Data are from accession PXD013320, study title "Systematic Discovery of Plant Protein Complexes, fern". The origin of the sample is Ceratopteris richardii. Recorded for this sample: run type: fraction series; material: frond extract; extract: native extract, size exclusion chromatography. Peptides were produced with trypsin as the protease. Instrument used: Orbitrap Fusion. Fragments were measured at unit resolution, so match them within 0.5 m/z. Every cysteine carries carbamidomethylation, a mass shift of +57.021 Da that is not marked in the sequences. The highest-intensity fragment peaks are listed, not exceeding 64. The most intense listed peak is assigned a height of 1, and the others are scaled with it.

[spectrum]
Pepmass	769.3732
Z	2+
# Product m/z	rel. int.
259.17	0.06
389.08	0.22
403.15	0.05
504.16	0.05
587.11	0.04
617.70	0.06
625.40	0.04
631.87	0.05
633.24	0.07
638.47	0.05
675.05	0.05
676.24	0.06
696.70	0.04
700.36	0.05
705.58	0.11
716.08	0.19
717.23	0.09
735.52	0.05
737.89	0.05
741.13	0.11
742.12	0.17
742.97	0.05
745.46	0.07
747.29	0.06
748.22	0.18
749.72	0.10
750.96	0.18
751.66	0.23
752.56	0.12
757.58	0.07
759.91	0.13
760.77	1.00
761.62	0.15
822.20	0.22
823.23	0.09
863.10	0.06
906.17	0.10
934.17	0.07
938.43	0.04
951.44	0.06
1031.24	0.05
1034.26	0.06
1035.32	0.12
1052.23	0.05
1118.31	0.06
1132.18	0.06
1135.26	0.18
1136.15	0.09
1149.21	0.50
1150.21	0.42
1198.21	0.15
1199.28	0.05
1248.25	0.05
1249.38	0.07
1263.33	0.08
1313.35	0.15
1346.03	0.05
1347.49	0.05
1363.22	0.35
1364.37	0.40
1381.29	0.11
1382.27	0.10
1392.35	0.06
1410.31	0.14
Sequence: RFVPSEFGNDVDR [secure, 99%]
Modified residues: none; Mass error: -0.2 ppm; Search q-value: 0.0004; Measured neutral mass: 1536.732 Da
Assignments: y3 = 389.08; y4 = 504.16; b5 = 587.11; y11++ = 617.70; y6 = 675.05; b6 = 716.08; b6 13C = 717.23; p-H2O++ = 759.91; y7 = 822.20; y7 13C = 823.23; b7 = 863.10; y8-NH3 = 934.17; b9 = 1034.26; y10-NH3 = 1118.31; b10-NH3 = 1132.18; y10 = 1135.26; y10 13C = 1136.15; b10 = 1149.21; b10 13C = 1150.21; b11 = 1248.25; b12 = 1363.22; y12-NH3 = 1364.37; y12 = 1381.29; y12 13C = 1382.27